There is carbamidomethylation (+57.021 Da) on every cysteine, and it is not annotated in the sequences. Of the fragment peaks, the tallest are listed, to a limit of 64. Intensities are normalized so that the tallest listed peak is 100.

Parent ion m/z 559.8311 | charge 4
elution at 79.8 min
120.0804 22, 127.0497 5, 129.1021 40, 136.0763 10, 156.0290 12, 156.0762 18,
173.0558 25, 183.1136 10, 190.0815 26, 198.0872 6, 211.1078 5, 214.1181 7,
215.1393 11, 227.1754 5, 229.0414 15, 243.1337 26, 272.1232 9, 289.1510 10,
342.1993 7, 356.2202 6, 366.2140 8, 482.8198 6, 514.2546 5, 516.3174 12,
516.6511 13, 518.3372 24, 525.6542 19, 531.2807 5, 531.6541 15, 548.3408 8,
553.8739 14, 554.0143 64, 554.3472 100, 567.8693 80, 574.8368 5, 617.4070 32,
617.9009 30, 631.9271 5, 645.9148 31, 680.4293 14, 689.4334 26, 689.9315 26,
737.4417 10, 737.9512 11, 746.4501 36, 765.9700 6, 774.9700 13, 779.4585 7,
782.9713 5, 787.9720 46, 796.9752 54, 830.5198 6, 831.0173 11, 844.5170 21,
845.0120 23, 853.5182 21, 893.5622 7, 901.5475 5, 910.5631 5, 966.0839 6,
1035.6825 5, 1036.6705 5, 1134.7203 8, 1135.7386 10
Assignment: KIKDRLPLAVVGSNTIIEVNG (confident)
Calculated mass: 2235.2951 Da
Precursor mass error: +0.1 ppm
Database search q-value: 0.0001
Species: Homo sapiens
Neutral mass: 2235.295 Da
Peak annotations:
190.0815: y2
289.1510: y3
531.2807: y5
482.8198: b8++
1035.6825: b9
518.3372: b9++
1134.7203: b10
567.8693: b10++
617.4070: b11++
645.9148: b12++
689.4334: b13++
746.4501: b14++
796.9752: b15++
531.6541: b15+++
853.5182: b16++
173.0558: y2-NH3
272.1232: y3-NH3
514.2546: y5-NH3
680.4293: b13-H2O++
737.4417: b14-H2O++
737.9512: b14-NH3++
787.9720: b15-H2O++
844.5170: b16-H2O++
845.0120: b16-NH3++
901.5475: b17-NH3++
966.0839: b18-NH3++
214.1181: internal-VN
215.1393: internal-TI
227.1754: internal-II
243.1337: internal-IE
342.1993: internal-IEV
356.2202: internal-IIE
689.9315: b13++ iso1

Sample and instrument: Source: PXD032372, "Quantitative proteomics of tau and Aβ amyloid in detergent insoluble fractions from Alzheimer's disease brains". The sample analysed here came from Homo sapiens. Sample details: material: frontal cortex; clinical group: Alzheimer's disease. Digestion of the proteins employed Lys-N. Precursors were fragmented using HCD; instrument: Orbitrap Eclipse.